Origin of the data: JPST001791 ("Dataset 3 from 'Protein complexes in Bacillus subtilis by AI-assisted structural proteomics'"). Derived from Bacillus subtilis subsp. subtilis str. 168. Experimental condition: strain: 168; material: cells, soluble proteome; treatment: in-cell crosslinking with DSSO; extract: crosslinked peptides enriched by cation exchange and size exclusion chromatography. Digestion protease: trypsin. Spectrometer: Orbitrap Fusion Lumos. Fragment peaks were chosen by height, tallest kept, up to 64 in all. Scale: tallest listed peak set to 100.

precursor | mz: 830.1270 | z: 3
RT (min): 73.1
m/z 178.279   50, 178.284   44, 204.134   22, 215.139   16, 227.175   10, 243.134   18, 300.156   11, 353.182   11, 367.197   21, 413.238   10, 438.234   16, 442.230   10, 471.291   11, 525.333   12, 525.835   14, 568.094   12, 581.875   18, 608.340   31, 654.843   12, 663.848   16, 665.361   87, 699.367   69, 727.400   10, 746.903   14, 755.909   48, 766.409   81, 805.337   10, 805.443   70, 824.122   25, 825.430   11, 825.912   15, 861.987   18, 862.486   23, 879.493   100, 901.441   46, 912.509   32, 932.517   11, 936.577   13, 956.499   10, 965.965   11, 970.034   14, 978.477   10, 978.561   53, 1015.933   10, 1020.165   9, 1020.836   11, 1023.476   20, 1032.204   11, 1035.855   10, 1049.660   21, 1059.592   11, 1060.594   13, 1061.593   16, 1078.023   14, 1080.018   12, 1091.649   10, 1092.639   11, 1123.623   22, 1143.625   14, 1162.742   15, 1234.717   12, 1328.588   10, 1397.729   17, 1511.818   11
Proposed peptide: EIGAASAALKGEVEAIVLTGGLAYGK (prob. 99%)
Modified residues: none
Calculated monoisotopic mass: 2487.3585 Da
Precursor mass error: +0.3 ppm
Bonds covered: 15 of 25
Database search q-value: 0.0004
Source protein: Probable butyrate kinase (buk, P54532)
Position in protein: 290-315
Species: Bacillus subtilis
Measured neutral mass: 2487.359 Da
Residues the ladder does not order: E1-I2, S6-K10, G11-E14, G21-L22, G25-K26
Ions assigned: 879.493 y9 | 665.361 y7 | 766.409 y8 | 805.443 b17++ | 699.367 b15++ | 978.561 y10 | 755.909 b16++ | 912.509 b10 | 608.340 y6 | 824.122 precursor-H2O+++ | 862.486 b18++ isotope | 204.134 y2 | 1123.623 y24++ | 367.197 y3 | 861.987 b18++ | 243.134 b2 | 1397.729 b15 | 215.139 a2 | 1061.593 b23++ | 438.234 y4 | 663.848 b14++ | 746.903 b16-H2O++ | 654.843 b14-H2O++ | 353.182 b4-H2O | 1059.592 y22++ | 300.156 b3 | 442.230 b5 | 1091.649 y11 | 413.238 internal VEAI